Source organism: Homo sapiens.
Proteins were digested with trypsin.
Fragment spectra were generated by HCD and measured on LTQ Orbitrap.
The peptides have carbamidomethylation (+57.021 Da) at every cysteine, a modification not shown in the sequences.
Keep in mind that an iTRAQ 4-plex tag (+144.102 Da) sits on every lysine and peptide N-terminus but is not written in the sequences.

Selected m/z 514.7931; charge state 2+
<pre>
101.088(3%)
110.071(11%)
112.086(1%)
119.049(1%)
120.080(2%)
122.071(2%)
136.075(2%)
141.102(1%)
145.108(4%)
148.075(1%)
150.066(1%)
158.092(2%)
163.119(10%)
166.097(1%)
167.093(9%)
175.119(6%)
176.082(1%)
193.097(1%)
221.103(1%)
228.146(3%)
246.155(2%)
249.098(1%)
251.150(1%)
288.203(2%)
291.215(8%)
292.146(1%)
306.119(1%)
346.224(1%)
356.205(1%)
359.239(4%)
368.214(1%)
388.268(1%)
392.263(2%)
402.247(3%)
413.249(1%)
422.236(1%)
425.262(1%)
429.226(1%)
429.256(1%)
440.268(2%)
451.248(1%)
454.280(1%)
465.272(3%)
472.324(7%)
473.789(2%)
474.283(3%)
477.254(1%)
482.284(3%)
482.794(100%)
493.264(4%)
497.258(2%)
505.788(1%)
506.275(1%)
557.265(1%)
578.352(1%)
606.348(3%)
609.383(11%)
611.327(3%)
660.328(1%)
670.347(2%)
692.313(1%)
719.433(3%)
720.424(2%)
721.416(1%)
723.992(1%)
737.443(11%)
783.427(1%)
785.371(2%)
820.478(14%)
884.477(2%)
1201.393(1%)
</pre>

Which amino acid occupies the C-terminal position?
The residue is arginine (R).

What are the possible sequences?
M[+15.9949]QHLIAR
Confidence: very strong
Competing matches: -

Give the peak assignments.
175.119 y_1, 246.155 y_2, 359.239 y_3, 472.324 y_4, 609.383 y_5, 737.443 y_6, 292.146 b_1, 557.265 b_3, 670.347 b_4, 783.427 b_5, 158.092 y_1-17, 228.146 y_2-18, 720.424 y_6-17, 356.205 b_2-64, 493.264 b_3-64, 606.348 b_4-64, 719.433 b_5-64, 482.794 precursor-64^2, 505.788 precursor-18^2, 506.275 precursor-17^2, 110.071 imm H, 112.086 imm R-17, 145.108 whole tag

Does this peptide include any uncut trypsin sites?
The peptide contains none.

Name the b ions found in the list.
b1, b3, b4 and b5.

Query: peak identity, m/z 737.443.
It is y_6 at m/z 737.443: the last 6 residues (QHLIAR), charge 1+.

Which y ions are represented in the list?
y1, y2, y3, y4, y5 and y6.